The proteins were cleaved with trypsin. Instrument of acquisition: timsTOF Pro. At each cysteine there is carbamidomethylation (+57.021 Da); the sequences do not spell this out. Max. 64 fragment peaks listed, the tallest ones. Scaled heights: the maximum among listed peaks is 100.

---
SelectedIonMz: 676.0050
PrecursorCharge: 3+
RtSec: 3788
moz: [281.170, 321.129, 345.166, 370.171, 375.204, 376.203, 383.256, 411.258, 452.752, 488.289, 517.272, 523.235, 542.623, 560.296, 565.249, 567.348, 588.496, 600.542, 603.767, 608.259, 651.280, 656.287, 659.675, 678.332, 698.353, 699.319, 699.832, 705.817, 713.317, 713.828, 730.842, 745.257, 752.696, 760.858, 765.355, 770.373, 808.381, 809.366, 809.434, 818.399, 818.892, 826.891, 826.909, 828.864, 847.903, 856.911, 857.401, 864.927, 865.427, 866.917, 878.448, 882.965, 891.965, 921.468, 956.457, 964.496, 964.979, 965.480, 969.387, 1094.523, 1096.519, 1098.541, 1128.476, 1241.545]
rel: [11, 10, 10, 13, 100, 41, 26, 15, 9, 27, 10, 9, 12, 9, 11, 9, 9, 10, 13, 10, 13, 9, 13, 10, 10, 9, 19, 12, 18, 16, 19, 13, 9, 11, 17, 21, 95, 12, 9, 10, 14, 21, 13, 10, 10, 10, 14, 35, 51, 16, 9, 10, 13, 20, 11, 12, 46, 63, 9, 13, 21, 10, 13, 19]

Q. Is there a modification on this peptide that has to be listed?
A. No, there is none to report.

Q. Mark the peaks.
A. 375.204 is y(3), 411.258 is b(4), 488.289 is y(4), 567.348 is b(6), 713.317 is b(13)^2, 760.858 is b(14)-H2O^2, 808.381 is y(14)^2, 864.927 is y(15)^2, 865.427 is y(15)^2 13C, 921.468 is y(16)^2, 956.457 is y(17)-NH3^2, 964.979 is y(17)^2, 965.480 is y(8), 1094.523 is y(9)

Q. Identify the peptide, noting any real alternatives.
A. {"PSIIGVNNHECGFLLPMK": 0.99}

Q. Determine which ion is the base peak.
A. You are looking at y(3) at m/z 375.204, which corresponds to the last 3 residues (PMK), charge 1+.

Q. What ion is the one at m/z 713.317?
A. Peak m/z 713.317 -> b(13)^2: the first 13 residues (PSIIGVNNHECGF), charge 2+.